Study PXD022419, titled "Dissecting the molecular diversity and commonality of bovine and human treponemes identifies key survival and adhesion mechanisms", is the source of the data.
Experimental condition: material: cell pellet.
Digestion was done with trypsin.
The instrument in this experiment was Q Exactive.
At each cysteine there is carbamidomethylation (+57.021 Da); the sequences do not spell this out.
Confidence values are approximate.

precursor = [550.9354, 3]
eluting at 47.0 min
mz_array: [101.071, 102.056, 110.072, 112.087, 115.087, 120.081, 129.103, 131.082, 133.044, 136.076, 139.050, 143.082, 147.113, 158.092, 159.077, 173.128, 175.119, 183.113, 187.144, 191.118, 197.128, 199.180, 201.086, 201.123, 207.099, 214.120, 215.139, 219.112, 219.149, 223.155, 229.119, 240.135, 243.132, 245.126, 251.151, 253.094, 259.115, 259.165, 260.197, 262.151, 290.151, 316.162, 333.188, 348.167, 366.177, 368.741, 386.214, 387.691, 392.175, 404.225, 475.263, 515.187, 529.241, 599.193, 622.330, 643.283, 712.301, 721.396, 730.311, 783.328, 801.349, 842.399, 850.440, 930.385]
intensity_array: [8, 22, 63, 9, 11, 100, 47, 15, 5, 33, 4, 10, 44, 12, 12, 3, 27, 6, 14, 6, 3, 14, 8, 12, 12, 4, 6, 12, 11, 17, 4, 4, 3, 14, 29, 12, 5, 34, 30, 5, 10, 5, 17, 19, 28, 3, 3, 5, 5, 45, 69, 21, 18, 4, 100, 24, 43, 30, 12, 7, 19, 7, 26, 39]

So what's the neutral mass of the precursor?
1649.784 Da, calculated as (m/z − 1.00728) × 3.

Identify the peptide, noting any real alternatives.
1. HLDYNSAEVFAAASR (99%)

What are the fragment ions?
imm E (102.056); imm H (110.072); imm R-NH3 (112.087); internal AA-CO (115.087); imm F (120.081); internal SA-CO (131.082); imm Y (136.076); internal AA (143.082); y1-NH3 (158.092); internal SA (159.077); y1 (175.119); internal FA-CO (191.118); internal AE (201.086); internal LD-CO (201.123); internal AAA (214.120); internal FA (219.112); a2 (223.155); internal LD (229.119); y2-NH3 (245.126); b2 (251.151); y2 (262.151); internal FAA (290.151); y3-NH3 (316.162); y3 (333.188); b3-H2O (348.167); b3 (366.177); y4-H2O (386.214); b7-H2O 2+ (392.175); y4 (404.225); y5 (475.263); b4 (529.241); y6 (622.330); b5 (643.283); b6-H2O (712.301); y7 (721.396); b6 (730.311); b7 (801.349); y8 (850.440); b8 (930.385)

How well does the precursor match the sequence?
Since the calculated m/z is 550.9339, the error works out to +2.8 ppm.

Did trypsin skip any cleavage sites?
No missed cleavages.

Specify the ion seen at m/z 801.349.
At m/z 801.349: b7, corresponding to the first 7 residues (HLDYNSA), charge 1+.